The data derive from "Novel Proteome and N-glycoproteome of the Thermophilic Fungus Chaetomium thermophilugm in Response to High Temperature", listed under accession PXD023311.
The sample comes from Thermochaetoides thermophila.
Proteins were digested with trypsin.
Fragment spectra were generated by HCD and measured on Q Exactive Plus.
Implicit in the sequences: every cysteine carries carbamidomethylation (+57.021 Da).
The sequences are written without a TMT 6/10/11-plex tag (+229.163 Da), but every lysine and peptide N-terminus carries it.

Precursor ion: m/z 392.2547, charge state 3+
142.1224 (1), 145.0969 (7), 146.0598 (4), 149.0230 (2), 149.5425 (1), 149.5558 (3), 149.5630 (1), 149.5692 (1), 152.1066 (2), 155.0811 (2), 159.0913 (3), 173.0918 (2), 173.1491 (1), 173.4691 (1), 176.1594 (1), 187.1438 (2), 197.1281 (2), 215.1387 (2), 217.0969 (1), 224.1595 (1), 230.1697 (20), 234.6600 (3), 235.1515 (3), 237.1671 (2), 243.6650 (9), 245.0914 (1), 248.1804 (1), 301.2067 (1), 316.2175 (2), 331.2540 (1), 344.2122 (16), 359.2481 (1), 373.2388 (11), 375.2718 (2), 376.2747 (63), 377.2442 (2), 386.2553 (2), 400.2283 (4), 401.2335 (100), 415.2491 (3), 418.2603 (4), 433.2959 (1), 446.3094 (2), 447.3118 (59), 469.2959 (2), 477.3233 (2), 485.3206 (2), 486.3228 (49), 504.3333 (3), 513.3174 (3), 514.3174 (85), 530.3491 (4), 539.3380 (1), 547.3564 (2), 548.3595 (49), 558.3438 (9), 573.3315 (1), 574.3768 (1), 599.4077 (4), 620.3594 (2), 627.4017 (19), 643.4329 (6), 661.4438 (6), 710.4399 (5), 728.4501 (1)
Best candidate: NGILTAK
ID confidence: 0.99
Elemental formula: C47[13C]8H97N11[15N]2O14
Calculated monoisotopic mass: 1173.7487 Da
Explained intensity: 85%
Backbone bonds with an ion: 6 of 6
Protein match: Probable alpha/beta-glucosidase agdC (CTHT_0050770, G0SD45)
Residues: 869-875
Peak annotations: 145.0969 TA-CO internal, 155.0811 TA-H2O internal, 173.0918 TA internal, 187.1438 LT-CO internal, 197.1281 LT-H2O internal, 215.1387 LT internal, 224.1595 y2^2, 230.1697 intact tag, 316.2175 a1, 344.2122 b1, 359.2481 y1-NH3, 373.2388 a2, 376.2747 y1, 386.2553 precursor-H2O^3, 401.2335 b2, 447.3118 y2, 486.3228 a3, 514.3174 b3, 530.3491 y3-H2O, 548.3595 y3, 599.4077 a4, 627.4017 b4, 643.4329 y4-H2O, 661.4438 y4, 710.4399 b5-H2O, 728.4501 b5